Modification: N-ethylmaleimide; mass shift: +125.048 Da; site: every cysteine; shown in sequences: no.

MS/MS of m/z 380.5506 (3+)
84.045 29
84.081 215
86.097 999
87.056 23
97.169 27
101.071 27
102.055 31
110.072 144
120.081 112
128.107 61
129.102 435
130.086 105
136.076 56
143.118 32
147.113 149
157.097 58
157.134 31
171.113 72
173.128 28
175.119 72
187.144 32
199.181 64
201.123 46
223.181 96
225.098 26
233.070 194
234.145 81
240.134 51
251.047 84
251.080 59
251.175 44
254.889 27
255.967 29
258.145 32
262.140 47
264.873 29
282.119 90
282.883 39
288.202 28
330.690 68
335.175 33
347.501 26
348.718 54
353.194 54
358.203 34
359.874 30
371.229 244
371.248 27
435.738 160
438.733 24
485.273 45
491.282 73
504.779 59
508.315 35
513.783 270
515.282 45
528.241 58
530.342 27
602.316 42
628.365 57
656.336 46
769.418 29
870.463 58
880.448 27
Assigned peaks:
147.11: y1 +K
262.14: y2 +D
528.24: y4 +HE
656.34: y5 +K
769.42: y6 +L
870.46: y7 +T
435.74: y7²⁺
485.27: y8²⁺ +V
513.78: y9²⁺ +G
171.11: b2 +IG
371.23: b4 +VT
129.10: y1-H2O
130.09: y1-NH3
504.78: y9-H2O²⁺
143.12: a2
157.10: internal-GV
173.13: internal-VT-CO
201.12: internal-VT
240.13: internal-GVT-H2O
258.15: internal-GVT
84.05: Imm-E-H2O
84.08: Imm-K-NH3
86.10: Imm-L/I
102.06: Imm-E
110.07: Imm-H
Hits: {"IGVTLKHEDK": "99%"}
Formula: C50H86N14O16
Mass error: -4.1 ppm
Intensity explained: 63%
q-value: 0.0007
From protein: Eukaryotic translation elongation factor 2 (eEF2, P13060)
Residues: 305-314
Protein's organism: Drosophila melanogaster

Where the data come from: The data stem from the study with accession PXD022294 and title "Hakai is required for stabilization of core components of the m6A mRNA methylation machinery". Sample source (organism): Drosophila melanogaster. Sample details: strain: S2R+; material: cells; genotype: control knockdown (lacZ dsRNA). Proteins were proteolysed with trypsin. Fragment spectra were generated by HCD and measured on Q Exactive Plus.